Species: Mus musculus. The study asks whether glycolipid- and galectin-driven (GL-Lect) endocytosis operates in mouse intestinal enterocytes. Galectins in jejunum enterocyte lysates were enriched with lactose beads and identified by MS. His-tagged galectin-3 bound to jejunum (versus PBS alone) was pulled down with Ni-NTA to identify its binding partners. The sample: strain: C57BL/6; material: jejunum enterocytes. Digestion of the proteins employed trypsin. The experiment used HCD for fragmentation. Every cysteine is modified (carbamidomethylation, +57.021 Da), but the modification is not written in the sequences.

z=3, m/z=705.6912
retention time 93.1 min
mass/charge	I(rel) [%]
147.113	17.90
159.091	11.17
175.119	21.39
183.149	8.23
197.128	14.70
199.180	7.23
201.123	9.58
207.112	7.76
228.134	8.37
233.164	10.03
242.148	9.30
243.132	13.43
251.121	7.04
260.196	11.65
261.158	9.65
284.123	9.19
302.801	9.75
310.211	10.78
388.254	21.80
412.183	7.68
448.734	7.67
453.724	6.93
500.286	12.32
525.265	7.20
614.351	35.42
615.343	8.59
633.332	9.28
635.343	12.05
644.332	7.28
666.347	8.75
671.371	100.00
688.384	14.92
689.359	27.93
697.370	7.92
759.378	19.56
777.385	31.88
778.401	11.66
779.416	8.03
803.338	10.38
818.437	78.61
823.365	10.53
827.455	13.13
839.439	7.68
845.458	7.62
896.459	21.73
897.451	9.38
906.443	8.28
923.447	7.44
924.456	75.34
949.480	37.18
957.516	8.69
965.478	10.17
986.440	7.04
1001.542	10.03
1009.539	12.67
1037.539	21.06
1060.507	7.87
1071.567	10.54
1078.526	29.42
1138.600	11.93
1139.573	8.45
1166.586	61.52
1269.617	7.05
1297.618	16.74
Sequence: SREFIGSFLEMFGPEGALK
How sure: firm, 99%
Theoretical neutral mass: 2114.0507 Da | Mass error: +0.5 ppm | Bonds covered: 11 of 18 | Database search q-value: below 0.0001 | Protein: Choline-phosphate cytidylyltransferase A (Pcyt1a, P49586) | Location: 282-300 | Precursor neutral mass: 2114.052 Da | Order not shown by the fragments: S1-I5, G6-S7, P14-E15, G16-A17
Ions assigned: 147.113 y1; 233.164 FI-CO internal; 242.148 GAL internal; 243.132 LE internal; 260.196 y2; 261.158 FI internal; 284.123 GPE internal; 388.254 y4; 453.724 b8-H2O++; 614.351 y6; 633.332 b5; 671.371 y7; 759.378 b7-H2O; 777.385 b7; 818.437 y8; 896.459 a8; 906.443 b8-H2O; 924.456 b8; 949.480 y9; 1009.539 a9; 1037.539 b9; 1060.507 y10-H2O; 1078.526 y10; 1166.586 b10; 1297.618 b11